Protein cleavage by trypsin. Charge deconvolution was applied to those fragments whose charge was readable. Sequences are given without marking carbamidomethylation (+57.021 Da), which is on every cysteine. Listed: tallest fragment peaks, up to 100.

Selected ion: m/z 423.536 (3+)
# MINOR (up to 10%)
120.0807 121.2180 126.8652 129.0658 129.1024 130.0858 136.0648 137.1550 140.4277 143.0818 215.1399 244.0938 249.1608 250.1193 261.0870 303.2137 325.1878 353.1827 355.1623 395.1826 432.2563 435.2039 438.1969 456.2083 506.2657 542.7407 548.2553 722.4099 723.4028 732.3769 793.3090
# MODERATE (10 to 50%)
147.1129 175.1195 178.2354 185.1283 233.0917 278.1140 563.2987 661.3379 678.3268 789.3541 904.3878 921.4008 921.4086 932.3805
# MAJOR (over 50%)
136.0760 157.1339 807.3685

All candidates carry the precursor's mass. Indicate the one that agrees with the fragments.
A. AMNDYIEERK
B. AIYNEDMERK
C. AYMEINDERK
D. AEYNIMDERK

B, which is AIYNEDMERK.

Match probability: 99%
Explained peaks: 129.1024 [y1-H2O], 130.0858 [y1-NH3], 136.0760 [Imm-Y], 147.1129 [y1], 157.1339 [a2], 185.1283 [b2], 244.0938 [internal NE], 250.1193 [internal YN-CO], 278.1140 [internal YN], 303.2137 [y2], 395.1826 [y6-H2O²⁺], 432.2563 [y3], 542.7407 [y8²⁺], 563.2987 [y4], 678.3268 [y5], 789.3541 [y6-H2O], 807.3685 [y6], 904.3878 [y7-NH3], 921.4086 [y7]